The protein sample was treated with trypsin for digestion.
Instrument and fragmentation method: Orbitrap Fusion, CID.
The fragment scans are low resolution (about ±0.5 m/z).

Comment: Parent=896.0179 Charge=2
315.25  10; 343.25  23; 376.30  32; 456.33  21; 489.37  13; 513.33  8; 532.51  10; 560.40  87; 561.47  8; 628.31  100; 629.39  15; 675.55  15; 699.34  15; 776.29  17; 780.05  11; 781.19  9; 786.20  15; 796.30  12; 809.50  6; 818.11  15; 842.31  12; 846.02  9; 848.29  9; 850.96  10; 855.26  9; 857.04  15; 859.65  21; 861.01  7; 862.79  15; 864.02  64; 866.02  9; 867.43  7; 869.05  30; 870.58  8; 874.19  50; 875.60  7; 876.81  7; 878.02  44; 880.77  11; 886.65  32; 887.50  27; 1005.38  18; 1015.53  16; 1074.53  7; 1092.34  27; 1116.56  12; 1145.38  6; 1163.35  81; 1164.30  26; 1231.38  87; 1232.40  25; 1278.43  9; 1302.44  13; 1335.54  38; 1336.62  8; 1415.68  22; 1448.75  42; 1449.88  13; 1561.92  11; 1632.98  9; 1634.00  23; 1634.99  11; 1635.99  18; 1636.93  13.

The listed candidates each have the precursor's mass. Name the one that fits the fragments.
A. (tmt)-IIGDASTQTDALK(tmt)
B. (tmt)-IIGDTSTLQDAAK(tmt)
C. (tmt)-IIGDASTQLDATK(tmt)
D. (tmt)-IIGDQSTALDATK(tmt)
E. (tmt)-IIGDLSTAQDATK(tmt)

The answer is A.

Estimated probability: 99%
What each peak is: 628.31 b_4 | 560.40 y_3 | 1231.38 b_10 | 1163.35 y_9 | 1448.75 y_12 | 1335.54 y_11 | 886.65 prec-H2O 2+ | 376.30 y_1 | 1092.34 y_8 | 1164.30 y_9 isotope | 1232.40 b_10 isotope | 343.25 b_1 | 1415.68 b_12 | 456.33 b_2 | 1005.38 y_7 | 776.29 y_5 | 1015.53 b_8 | 786.20 b_6 | 699.34 b_5 | 675.55 y_4 | 629.39 b_4 isotope | 1302.44 b_11 | 489.37 y_2 | 1449.88 y_12 isotope | 1116.56 b_9 | 315.25 a_1 | 1278.43 y_10 | 1336.62 y_11 isotope | 513.33 b_3 | 561.47 y_3 isotope | 1074.53 y_8-H2O | 1145.38 y_9-H2O